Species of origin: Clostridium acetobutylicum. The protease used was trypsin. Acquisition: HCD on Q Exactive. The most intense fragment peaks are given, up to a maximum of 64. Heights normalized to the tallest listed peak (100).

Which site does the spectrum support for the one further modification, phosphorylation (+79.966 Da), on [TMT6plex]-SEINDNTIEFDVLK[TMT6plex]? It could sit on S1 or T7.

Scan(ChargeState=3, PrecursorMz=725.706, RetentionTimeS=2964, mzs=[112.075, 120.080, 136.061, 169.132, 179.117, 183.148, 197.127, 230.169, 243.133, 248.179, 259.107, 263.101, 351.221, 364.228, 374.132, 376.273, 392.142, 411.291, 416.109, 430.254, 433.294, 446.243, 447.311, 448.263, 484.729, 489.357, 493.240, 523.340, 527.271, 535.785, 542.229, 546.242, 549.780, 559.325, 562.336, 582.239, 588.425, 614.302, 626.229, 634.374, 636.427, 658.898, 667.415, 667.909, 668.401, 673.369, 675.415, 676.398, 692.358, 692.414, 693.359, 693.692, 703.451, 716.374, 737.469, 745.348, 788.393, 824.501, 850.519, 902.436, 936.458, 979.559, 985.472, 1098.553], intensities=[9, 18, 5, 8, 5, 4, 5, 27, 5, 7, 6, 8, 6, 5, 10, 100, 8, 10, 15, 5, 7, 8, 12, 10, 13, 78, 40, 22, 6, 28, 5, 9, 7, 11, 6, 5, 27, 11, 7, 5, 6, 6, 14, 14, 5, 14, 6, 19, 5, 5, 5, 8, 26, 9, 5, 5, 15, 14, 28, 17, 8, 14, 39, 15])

The modification is placed on T7, which gives [TMT6plex]-SEINDNT[Phospho]IEFDVLK[TMT6plex]. Putting the modification on T7 matches b4 at 673.369, b5 at 788.393 and b6 at 902.436; putting it on S1 does not.

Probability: 0.99
Fragment matches:
376.273  y1
489.357  y2
588.425  y3
703.451  y4
850.519  y5
979.559  y6
446.243  b2
559.325  b3
673.369  b4
788.393  b5
902.436  b6
985.472  b7-H3PO4
1098.553  b8-H3PO4
243.133  int. EI
263.101  int. FD
374.132  int. EFD-H2O
392.142  int. EFD
120.080  Imm-F
230.169  intact tag